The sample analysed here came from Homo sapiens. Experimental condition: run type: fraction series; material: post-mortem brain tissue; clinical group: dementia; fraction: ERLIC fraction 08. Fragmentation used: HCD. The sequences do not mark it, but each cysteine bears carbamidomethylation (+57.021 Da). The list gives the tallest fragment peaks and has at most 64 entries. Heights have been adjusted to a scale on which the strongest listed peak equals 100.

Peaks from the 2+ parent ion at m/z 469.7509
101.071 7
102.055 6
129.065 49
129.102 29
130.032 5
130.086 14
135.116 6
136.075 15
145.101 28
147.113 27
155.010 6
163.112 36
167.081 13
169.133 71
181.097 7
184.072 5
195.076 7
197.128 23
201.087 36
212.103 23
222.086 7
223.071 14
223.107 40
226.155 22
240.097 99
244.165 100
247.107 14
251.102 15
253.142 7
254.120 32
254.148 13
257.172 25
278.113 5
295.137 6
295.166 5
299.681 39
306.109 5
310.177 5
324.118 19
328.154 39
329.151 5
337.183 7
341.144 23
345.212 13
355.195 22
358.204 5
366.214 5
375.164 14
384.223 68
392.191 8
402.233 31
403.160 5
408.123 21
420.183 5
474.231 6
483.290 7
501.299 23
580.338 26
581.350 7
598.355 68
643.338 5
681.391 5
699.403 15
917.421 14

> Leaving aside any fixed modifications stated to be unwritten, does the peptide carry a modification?
Yes, report cyclisation to pyroglutamate on the N-terminus.

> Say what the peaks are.
immonium Q = 101.071; y1-H2O = 129.102; y1-NH3 = 130.086; y1 = 147.113; int. PV-CO = 169.133; int. PV = 197.128; a2 = 212.103; b2-H2O = 222.086; b2-NH3 = 223.071; y2-H2O = 226.155; b2 = 240.097; y2 = 244.165; int. PVG = 254.148; y6^2 = 299.681; b3-NH3 = 324.118; b3 = 341.144; y3 = 345.212; int. TPVG = 355.195; y4-H2O = 384.223; y4 = 402.233; b4-H2O = 420.183; y5-H2O = 483.290; y5 = 501.299; y6-H2O = 580.338; y6 = 598.355; y7-H2O = 681.391; y7 = 699.403

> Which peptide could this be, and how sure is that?
(-17.03)-QQTPVGTPK
Estimated probability: 0.99